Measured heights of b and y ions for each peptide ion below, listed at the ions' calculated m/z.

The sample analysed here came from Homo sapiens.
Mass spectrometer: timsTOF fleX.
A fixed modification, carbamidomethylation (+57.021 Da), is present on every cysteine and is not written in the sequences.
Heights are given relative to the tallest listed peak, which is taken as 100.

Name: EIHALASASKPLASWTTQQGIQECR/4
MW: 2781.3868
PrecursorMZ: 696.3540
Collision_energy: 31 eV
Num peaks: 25
335.150 24 y2
380.193 51 b3
451.230 66 b4
464.192 31 y3
509.740 80 y8 2+
564.314 52 b5
592.251 89 y4
635.351 49 b6
645.364 77 b13 2+
688.880 84 b14 2+
705.335 53 y5
722.383 68 b7
762.356 61 y6
781.920 100 b15 2+
793.420 57 b8
832.444 70 b16 2+
839.404 48 y14 2+
882.968 55 b17 2+
890.415 67 y7
1008.547 30 b10
1018.473 10 y8
1039.537 83 b20 2+
1074.529 25 y19 2+
1119.521 32 y9
1220.569 26 y10

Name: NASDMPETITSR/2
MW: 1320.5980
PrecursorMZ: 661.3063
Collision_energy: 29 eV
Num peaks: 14
363.199 69 y3
388.146 100 b4
519.187 13 b5
577.330 28 y5
616.240 41 b6
706.373 30 y6
745.282 26 b7
803.426 51 y7
846.330 30 b8
934.466 16 y8
959.414 41 b9
1049.493 32 y9
1136.525 34 y10
1147.494 12 b11

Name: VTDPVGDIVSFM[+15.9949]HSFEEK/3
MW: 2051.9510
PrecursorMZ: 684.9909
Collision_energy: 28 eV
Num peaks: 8
512.271 37 b5
685.326 79 y11 2+
869.411 100 y15 2+
923.393 29 y7
926.925 52 y16 2+
977.449 56 y17 2+
983.504 25 b10
1157.493 7 y9

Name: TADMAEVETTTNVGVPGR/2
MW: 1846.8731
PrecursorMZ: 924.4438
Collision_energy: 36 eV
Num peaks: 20
329.193 95 y3
428.262 59 y4
485.283 100 y5
490.197 30 b5
619.239 43 b6
698.394 63 y7
718.308 73 b7
799.442 13 y8
847.350 98 b8
900.490 64 y9
948.398 92 b9
1001.537 24 y10
1049.446 55 b10
1130.580 80 y11
1229.648 57 y12
1264.536 75 b12
1358.691 30 y13
1363.605 69 b13
1429.728 11 y14
1519.694 28 b15

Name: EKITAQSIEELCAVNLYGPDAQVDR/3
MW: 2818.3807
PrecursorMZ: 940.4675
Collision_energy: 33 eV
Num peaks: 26
290.146 50 y2
389.214 47 y3
510.741 18 y9 2+
517.273 39 y4
543.314 21 b5
565.290 70 b10 2+
567.283 73 y10 2+
671.372 19 b6
673.839 33 y12 2+
701.848 13 b12 2+
703.337 54 y6
737.366 54 b13 2+
786.901 68 b14 2+
789.372 52 y14 2+
800.390 27 y7
843.922 50 b15 2+
857.411 100 y8
871.488 31 b8
900.464 87 b16 2+
981.996 61 b17 2+
1010.506 42 b18 2+
1020.474 47 y9
1152.065 41 b21 2+
1247.601 17 y11
1417.707 14 y13
1572.794 40 b14

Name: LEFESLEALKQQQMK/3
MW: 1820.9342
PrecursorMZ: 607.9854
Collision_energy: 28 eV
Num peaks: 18
243.134 56 b2
390.202 21 b3
487.776 57 y8 2+
519.245 9 b4
534.270 68 y4
608.840 39 y10 2+
652.356 59 y11 2+
662.329 31 y5
716.877 88 y12 2+
719.361 35 b6
790.411 100 y13 2+
790.424 87 y6
848.404 47 b7
854.932 32 y14 2+
903.508 35 y7
974.545 19 y8
1103.588 30 y9
1303.704 17 y11